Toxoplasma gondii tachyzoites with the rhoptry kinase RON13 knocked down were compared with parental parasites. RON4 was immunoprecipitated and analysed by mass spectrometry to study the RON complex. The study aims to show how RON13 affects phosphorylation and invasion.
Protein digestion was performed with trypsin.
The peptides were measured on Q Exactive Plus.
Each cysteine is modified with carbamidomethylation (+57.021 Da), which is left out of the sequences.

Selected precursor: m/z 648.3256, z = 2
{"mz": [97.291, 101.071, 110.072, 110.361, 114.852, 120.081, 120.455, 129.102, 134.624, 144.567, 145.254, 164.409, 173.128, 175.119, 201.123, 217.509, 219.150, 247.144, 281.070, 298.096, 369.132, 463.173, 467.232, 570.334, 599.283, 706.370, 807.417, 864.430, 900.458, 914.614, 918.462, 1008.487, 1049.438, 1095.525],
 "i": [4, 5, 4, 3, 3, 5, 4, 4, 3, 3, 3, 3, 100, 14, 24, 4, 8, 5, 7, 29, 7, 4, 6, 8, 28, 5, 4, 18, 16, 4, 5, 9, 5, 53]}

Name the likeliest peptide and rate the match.
TVSGSGTSTTLER (prob. 0.99)

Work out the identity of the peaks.
175.119 -> y1, 706.370 -> y6, 807.417 -> y7, 864.430 -> y8, 1008.487 -> y10, 1095.525 -> y11, 201.123 -> b2, 467.232 -> y9-H2O++, 173.128 -> a2